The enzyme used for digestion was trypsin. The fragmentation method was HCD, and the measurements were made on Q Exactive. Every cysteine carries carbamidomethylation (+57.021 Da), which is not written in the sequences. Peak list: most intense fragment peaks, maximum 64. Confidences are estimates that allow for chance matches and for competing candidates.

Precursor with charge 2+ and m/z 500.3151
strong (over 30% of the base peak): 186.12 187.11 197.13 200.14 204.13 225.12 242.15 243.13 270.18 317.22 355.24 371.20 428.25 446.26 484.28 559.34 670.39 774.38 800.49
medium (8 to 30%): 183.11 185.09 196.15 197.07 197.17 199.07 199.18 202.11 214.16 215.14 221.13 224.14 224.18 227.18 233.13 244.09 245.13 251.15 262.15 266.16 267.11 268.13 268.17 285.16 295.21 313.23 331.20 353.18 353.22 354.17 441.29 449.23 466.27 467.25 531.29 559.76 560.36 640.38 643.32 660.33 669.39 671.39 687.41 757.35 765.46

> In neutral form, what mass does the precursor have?
In daltons, 998.616, from (m/z − 1.00728) × 2.

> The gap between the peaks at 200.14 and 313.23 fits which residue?
A difference of 113.09 is observed; it matches leucine or isoleucine (L/I), residue mass 113.08.

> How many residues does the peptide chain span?
Length: 9 residues.

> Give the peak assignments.
* 204.13 = y2 +GK
* 317.22 = y3 +L
* 446.26 = y4 +E
* 559.34 = y5 +I
* 687.41 = y6 +Q
* 800.49 = y7 +L
* 200.14 = b2 +AK
* 313.23 = b3 +L
* 441.29 = b4 +Q
* 186.12 = y2-H2O
* 187.11 = y2-NH3
* 428.25 = y4-H2O
* 669.39 = y6-H2O
* 183.11 = b2-NH3
* 295.21 = b3-H2O
* 214.16 = int. LQ-CO
* 215.14 = int. IE-CO
* 225.12 = int. IE-H2O
* 242.15 = int. LQ
* 243.13 = int. IE
* 353.18 = int. QIE-H2O
* 355.24 = int. LQI
* 371.20 = int. QIE
* 484.28 = int. LQIE

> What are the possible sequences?
AKLQIELGK
Reliability: secure

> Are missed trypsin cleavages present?
The chain stayed uncut after K2, which makes 1.